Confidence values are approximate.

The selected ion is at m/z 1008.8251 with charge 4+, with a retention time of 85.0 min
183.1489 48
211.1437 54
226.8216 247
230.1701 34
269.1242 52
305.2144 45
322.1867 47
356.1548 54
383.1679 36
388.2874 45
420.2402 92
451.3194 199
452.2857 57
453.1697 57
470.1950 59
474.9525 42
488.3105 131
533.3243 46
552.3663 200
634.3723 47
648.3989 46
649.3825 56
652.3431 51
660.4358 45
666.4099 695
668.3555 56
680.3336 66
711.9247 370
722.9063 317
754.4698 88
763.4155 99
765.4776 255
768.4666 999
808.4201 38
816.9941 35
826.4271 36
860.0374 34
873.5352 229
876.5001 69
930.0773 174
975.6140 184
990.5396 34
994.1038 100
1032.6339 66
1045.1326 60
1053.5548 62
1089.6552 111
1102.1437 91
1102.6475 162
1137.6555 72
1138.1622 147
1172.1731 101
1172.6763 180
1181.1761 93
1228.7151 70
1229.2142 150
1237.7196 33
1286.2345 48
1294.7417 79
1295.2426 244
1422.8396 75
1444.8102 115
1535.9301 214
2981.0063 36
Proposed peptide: [+304.2071]-DITEINK[+304.2071]IPLLQTDASINPGNSGGPLVNTK[+304.2071]
Confidence: 65%
Could also be: [+304.2071]-DITEINK[+304.2071]IPLIQTDASINPGNSGGPLVNTK[+304.2071] 35%
I/L variants: identical fragment masses.
What each peak is (top candidate):
183.1489 → int. IP-CO
211.1437 → int. IP
269.1242 → int. NPG
305.2144 → whole tag
356.1548 → int. PGNS
383.1679 → int. NPGN
420.2402 → b1
451.3194 → y1
452.2857 → int. PLLQ
470.1950 → int. PGNSGG
488.3105 → y6++
533.3243 → b2
552.3663 → y2
634.3723 → b3
648.3989 → y3-H2O
649.3825 → y3-NH3
660.4358 → int. INK[+304.2071]
666.4099 → y3
668.3555 → int. PLLQTD
711.9247 → b7++
722.9063 → y12++
763.4155 → b4
765.4776 → y4
768.4666 → b8++
816.9941 → b9++
873.5352 → b10++
876.5001 → b5
930.0773 → b11++
975.6140 → y6
990.5396 → b6
994.1038 → b12++
1032.6339 → y7
1089.6552 → y8
1102.1437 → b14++
1102.6475 → b14++ isotope
1137.6555 → b15++
1138.1622 → b15++ isotope
1172.1731 → b16-H2O++
1172.6763 → b16-H2O++ isotope
1181.1761 → b16++
1228.7151 → b17-H2O++
1229.2142 → b17-NH3++
1237.7196 → b17++
1286.2345 → b18-NH3++
1294.7417 → b18++
1422.8396 → b7
1444.8102 → y12
1535.9301 → b8

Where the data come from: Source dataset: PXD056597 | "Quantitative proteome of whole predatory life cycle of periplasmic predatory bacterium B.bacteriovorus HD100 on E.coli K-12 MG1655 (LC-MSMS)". The biological source of the sample is Bdellovibrio bacteriovorus HD100. Experimental condition: strain: HD100 and K-12 MG1655; material: cell pellet; genotype: wild type; medium: Ca/HEPES buffer. Enzyme used for proteolysis: trypsin. Instrument = Orbitrap Fusion Lumos.